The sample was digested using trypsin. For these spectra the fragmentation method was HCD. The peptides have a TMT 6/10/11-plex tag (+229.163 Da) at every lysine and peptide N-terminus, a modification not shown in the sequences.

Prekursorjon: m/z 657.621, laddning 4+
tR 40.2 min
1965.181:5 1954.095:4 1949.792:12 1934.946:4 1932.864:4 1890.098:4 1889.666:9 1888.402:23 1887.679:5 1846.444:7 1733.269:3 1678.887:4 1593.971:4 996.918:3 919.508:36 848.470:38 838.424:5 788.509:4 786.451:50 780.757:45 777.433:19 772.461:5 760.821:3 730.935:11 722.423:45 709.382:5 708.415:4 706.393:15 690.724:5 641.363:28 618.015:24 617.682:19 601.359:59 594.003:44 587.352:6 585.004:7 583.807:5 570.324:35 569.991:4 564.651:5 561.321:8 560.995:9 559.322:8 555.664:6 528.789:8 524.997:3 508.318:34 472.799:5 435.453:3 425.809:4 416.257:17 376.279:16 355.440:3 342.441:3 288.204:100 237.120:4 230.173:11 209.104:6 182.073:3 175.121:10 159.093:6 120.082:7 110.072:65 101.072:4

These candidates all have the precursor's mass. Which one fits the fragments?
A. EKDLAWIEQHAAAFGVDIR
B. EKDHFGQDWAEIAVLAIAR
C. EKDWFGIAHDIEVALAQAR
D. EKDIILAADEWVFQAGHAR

A (EKDLAWIEQHAAAFGVDIR). Ion types: b and y; matched: 19 for A, 2 for B, 2 for C and 3 for D.

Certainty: near certain, 99%
Fragment assignments: [(101.072, "imm. Q"), (110.072, "imm. H"), (120.082, "imm. F"), (159.093, "imm. W"), (175.121, "y_1"), (209.104, "int. HA"), (230.173, "cleaved tag"), (288.204, "y_2"), (416.257, "b_3++"), (472.799, "b_4++"), (508.318, "b_5++"), (528.789, "y_10++"), (559.322, "y_5"), (570.324, "b_10+++"), (583.807, "y_11-H2O++"), (594.003, "b_11+++"), (601.359, "b_6++"), (617.682, "b_12+++"), (618.015, "b_12+++ 13C"), (641.363, "b_13+++"), (706.393, "y_6"), (722.423, "b_8++"), (777.433, "y_7"), (780.757, "b_17+++"), (786.451, "b_9++"), (848.470, "y_8"), (919.508, "y_9")]